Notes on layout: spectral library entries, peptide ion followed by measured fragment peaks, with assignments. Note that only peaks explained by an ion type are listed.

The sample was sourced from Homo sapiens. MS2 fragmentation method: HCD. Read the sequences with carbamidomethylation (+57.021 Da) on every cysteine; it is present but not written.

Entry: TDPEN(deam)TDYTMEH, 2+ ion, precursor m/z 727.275
110.071/11 (Imm-H)
156.077/35 (y1)
189.086/10 (a2)
199.108/32 (internal PE-28)
217.082/11 (b2)
227.102/35 (internal PE)
267.108/8 (y2-18)
285.120/9 (y2)
342.129/12 (internal DPE)
416.157/9 (y3)
443.179/8 (b4)
517.206/12 (y4)
558.208/7 (b5)
610.232/17 (y10-18^2)
619.238/100 (y10^2)
680.270/15 (y5)
795.293/11 (y6)
896.347/17 (y7)
993.366/6 (y8-18)
1011.374/47 (y8)
1122.403/8 (y9-18)
1140.411/14 (y9)
1237.467/15 (y10)
ID confidence: 99%

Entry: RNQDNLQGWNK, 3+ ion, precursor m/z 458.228
129.102/27 (y1-18)
147.113/9 (y1)
159.092/12 (Imm-W)
216.113/5 (internal GW-28)
244.108/10 (internal GW)
244.130/8 (y2-17)
261.155/31 (y2)
271.151/33 (b2)
371.186/10 (b6^2)
399.210/23 (b3)
497.211/11 (b4-17)
504.256/54 (y4)
514.237/45 (b4)
611.255/16 (b5-17)
615.289/30 (y5-17)
628.279/100 (b5)
632.315/14 (y5)
713.369/5 (a6)
741.362/19 (b6)
ID confidence: 99%